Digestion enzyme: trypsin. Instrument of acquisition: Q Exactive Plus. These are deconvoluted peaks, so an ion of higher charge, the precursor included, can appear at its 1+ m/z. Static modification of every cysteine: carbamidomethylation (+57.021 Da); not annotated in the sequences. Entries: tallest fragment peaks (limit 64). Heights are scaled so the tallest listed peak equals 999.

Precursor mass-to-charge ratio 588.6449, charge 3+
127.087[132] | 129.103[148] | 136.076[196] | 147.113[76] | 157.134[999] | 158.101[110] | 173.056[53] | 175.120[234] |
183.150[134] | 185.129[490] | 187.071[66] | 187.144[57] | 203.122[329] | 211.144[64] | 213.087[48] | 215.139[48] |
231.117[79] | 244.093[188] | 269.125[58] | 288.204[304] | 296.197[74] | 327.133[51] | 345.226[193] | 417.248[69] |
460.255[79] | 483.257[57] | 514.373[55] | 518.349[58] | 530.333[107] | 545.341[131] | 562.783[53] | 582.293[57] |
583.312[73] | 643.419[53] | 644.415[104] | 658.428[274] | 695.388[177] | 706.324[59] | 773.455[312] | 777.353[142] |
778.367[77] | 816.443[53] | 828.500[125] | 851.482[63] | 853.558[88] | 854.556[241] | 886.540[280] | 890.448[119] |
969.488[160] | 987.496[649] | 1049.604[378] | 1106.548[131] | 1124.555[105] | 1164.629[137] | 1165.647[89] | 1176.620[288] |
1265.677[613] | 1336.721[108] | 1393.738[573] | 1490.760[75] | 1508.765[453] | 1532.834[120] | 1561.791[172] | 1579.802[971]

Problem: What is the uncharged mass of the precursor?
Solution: Evaluating 3 × (m/z − 1.00728) gives 1762.913 Da.

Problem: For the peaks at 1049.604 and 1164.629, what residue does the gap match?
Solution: Here the gap is 115.025, a match for aspartate (D) with its residue mass of 115.027.

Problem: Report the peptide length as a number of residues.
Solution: 16 amino acid residues.

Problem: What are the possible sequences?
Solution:
- ALADGATDYLDKLEIR (99%)

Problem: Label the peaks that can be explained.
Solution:
136.076	imm(Y)
157.134	a2
173.056	int. DG
175.120	y1
185.129	b2
187.071	int. AD
244.093	int. ADG
288.204	y2
417.248	y3
530.333	y4
582.293	b7-18
658.428	y5
773.455	y6
886.540	y7
1049.604	y8
1164.629	y9
1165.647	y9 13C
1265.677	y10
1336.721	y11
1393.738	y12
1490.760	y13-18
1508.765	y13
1561.791	y14-18
1579.802	y14

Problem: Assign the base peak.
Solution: Peak m/z 157.134 -> a2: the first 2 residues (AL), charge 1+, minus CO.